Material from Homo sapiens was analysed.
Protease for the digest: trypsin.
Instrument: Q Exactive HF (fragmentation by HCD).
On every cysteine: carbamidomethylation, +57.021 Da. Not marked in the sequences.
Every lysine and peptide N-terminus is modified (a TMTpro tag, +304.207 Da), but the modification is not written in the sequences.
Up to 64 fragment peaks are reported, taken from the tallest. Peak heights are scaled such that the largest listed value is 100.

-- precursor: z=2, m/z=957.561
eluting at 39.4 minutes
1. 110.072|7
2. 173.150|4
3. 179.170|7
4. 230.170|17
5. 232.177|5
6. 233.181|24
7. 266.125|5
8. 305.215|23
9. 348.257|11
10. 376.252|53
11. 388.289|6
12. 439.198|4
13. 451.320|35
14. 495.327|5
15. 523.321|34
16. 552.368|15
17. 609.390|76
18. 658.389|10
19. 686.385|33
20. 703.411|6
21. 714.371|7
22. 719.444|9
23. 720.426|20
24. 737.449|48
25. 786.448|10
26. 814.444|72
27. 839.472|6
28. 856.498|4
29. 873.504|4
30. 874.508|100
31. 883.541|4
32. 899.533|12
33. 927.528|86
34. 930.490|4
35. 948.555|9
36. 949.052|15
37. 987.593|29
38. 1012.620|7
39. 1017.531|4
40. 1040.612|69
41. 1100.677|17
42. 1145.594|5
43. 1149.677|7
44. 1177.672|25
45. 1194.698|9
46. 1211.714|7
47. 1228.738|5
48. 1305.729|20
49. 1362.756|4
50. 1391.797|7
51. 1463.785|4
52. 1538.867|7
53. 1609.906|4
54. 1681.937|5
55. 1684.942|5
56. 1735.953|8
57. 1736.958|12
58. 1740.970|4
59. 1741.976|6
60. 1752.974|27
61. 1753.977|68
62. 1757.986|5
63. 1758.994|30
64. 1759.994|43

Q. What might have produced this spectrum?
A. AFYQLIHQGTK
Match probability: 99%

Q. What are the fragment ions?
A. 451.320 is y1, 552.368 is y2, 609.390 is y3, 737.449 is y4, 874.508 is y5, 987.593 is y6, 1100.677 is y7, 1228.738 is y8, 1391.797 is y9, 1538.867 is y10, 376.252 is b1, 523.321 is b2, 686.385 is b3, 814.444 is b4, 927.528 is b5, 1040.612 is b6, 1177.672 is b7, 1305.729 is b8, 1362.756 is b9, 719.444 is y4-H2O, 720.426 is y4-NH3, 856.498 is y5-H2O, 1211.714 is y8-NH3, 348.257 is a1, 495.327 is a2, 658.389 is a3, 786.448 is a4, 899.533 is a5, 1012.620 is a6, 1149.677 is a7, 948.555 is precursor-H2O++, 949.052 is precursor-NH3++, 266.125 is internal-HQ, 439.198 is internal-FYQ, 110.072 is imm(H), 305.215 is cleaved tag

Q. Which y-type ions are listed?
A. y1, y2, y3, y4, y5, y6, y7, y8, y9 and y10.

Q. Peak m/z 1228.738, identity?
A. m/z 1228.738 is identified as y8, representing the last 8 residues (QLIHQGTK), charge 1+.

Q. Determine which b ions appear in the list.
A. b1, b2, b3, b4, b5, b6, b7, b8 and b9.